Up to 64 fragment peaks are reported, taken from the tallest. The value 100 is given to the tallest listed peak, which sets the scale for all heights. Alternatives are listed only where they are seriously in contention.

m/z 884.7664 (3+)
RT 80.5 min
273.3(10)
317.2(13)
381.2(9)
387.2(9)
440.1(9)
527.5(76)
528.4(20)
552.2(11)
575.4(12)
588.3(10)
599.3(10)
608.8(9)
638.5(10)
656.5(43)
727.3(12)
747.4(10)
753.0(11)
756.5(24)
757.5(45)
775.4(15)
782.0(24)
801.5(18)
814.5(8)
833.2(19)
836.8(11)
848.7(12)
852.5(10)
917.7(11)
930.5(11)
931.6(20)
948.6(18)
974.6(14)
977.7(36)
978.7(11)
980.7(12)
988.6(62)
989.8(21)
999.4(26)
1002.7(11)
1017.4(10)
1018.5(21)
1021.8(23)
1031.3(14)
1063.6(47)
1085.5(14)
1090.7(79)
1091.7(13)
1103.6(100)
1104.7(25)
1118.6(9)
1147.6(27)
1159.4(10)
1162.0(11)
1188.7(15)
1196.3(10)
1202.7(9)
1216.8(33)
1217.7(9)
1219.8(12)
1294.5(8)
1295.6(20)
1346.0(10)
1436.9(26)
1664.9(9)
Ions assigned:
317.2 → y3
527.5 → y5
656.5 → y6
757.5 → y7
931.6 → y8
988.6 → y9
1103.6 → y10
1216.8 → y11
608.8 → y11^2
782.0 → y14^2
588.3 → b5
977.7 → b8
1090.7 → b9
1147.6 → b10
1436.9 → b12
775.4 → b13^2
1664.9 → b14
833.2 → b14^2
948.6 → b16^2
999.4 → b17^2
1063.6 → b18^2
638.5 → y6-H2O
1085.5 → y10-H2O
852.5 → b15-H2O^2
528.4 → y5 13C
978.7 → b8 13C
1091.7 → b9 13C
1104.7 → y10 13C
1217.7 → y11 13C
Peptide call: GC(+57.02)TLRFELLGC(+57.02)ELDGC(+71.04)TEPLGLK (confidence 0.90)
Mods: carbamidomethylation on C2, carbamidomethylation on C11 and propionamide on C16
Formula: C113H186N30O37S3
Monoisotopic mass: 2651.2757 Da
Precursor error: +0.6 ppm
Intensity explained: 66%
Bond coverage: 12 of 22
Measured neutral mass: 2651.277 Da

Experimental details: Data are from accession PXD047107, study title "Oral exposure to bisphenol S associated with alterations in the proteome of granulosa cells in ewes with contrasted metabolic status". The biological source of the sample is Ovis aries. The sample: strain: Ile-de-France; material: granulosa cells from preovulatory follicles; fraction: gel band 2. Enzyme: trypsin. Acquisition instrument: LTQ Orbitrap Velos. Fragments were measured at unit resolution, so match them within 0.5 m/z.